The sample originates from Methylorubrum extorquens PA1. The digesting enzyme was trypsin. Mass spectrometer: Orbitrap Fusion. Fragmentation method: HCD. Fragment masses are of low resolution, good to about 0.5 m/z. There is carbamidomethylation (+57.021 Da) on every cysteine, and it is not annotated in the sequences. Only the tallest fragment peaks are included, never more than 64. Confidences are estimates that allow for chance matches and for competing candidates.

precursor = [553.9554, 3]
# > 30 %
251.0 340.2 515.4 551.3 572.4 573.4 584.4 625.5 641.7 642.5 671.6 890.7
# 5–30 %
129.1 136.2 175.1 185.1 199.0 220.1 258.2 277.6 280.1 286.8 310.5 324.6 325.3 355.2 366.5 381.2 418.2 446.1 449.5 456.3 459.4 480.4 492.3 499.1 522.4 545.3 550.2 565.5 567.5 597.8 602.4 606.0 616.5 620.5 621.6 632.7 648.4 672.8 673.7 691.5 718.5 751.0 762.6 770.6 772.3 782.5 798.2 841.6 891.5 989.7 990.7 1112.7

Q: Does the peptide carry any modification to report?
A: Negative.

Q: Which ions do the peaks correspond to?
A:
175.1,y1 +R
418.2,y4 +AGD
515.4,y5 +P
258.2,y5++
572.4,y6 +G
286.8,y6++
671.6,y7 +V
770.6,y8 +V
480.4,b5
551.3,b6 +A
648.4,b7 +P
890.7,b9 +LE
446.1,b9++
989.7,b10 +V
545.3,b11++ +V
381.2,b4 or b8++
891.5,b9 isotope
990.7,b10 isotope

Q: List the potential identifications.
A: HGDAVAPLEVVGPAGDR
Certainty: 0.99
Not ruled out: none in contention